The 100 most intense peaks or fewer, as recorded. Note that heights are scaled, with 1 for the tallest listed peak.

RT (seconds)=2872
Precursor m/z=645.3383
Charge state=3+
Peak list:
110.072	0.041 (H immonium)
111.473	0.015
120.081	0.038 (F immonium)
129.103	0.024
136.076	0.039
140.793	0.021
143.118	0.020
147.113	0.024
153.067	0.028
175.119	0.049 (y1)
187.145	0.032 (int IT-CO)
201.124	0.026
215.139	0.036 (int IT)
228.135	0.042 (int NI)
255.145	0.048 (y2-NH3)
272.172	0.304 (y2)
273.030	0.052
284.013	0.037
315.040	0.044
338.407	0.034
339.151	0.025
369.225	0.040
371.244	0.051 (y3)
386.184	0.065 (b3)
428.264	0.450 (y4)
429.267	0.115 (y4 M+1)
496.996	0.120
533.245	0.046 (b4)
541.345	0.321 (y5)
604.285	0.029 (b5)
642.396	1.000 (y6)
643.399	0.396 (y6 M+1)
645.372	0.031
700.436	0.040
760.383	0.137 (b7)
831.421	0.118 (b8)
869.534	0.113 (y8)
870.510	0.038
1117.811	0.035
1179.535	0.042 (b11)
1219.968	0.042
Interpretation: TFHFAGVASM[Oxidation]NITLGVPR, firm
Monoisotopic mass: 1932.9880 Da
Mass error: +2.6 ppm
Backbone bonds with an ion: 13 of 17
Protein's organism: Homo sapiens
Neutral mass: 1932.993 Da

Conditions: The specimen is from Homo sapiens. Proteins were subjected to digestion with trypsin. MS2 fragmentation method: HCD.